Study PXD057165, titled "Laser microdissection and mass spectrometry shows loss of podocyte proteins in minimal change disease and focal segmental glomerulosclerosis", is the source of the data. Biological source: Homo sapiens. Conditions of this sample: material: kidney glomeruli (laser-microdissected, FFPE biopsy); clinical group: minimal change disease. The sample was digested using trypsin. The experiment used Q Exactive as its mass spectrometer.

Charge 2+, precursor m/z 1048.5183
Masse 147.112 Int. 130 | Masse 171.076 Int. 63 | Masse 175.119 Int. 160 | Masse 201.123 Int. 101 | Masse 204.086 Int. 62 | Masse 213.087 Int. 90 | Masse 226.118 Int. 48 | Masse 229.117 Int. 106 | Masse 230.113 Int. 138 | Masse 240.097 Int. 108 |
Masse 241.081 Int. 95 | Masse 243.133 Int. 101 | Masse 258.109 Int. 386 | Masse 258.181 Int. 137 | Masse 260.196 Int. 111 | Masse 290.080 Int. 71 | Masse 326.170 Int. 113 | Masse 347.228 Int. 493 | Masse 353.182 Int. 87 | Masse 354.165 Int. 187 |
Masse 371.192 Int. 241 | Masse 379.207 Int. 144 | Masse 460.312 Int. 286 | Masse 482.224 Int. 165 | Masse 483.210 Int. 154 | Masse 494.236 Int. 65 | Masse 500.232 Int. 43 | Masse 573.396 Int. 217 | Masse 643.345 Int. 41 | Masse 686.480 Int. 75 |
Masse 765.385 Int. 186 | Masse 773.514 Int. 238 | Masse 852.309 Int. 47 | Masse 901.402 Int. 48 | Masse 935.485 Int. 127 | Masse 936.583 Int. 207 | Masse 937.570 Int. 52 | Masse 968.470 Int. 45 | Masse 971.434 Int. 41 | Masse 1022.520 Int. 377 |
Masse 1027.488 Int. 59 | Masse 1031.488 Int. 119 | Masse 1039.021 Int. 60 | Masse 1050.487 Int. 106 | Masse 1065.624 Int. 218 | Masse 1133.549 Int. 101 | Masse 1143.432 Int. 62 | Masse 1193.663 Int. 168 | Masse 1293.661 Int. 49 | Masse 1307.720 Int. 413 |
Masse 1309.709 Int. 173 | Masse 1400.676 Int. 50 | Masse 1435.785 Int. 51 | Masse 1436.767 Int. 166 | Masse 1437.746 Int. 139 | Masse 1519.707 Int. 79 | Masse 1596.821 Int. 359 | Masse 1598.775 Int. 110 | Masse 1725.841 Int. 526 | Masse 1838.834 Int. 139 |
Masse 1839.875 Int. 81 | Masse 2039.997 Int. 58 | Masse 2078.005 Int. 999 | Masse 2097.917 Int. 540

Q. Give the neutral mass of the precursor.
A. A neutral mass of 2095.022 Da follows from (m/z − 1.00728) × 2.

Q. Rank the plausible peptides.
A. QEIEC(cam)Q(deam)NQEYSLLLSIK
ID confidence: 0.95

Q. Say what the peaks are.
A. y1 (147.112), y2 (260.196), y3 (347.228), y4 (460.312), y5 (573.396), y6 (686.480), y7 (773.514), y8 (936.583), y9 (1065.624), y10 (1193.663), y11 (1307.720), y12 (1436.767), y14 (1725.841), b2 (258.109), b3 (371.192), b4 (500.232), b2-H2O (240.097), b2-NH3 (241.081), b3-H2O (353.182), b3-NH3 (354.165), b4-H2O (482.224), b4-NH3 (483.210), b9-NH3 (1143.432), a2 (230.113), int. SL (201.123), int. EI (243.133), int. EC(cam) (290.080)

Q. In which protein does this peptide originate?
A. Keratin, type I cytoskeletal 9 (KRT9, P35527), residues 428 to 444.

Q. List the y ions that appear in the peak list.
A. y1, y2, y3, y4, y5, y6, y7, y8, y9, y10, y11, y12 and y14.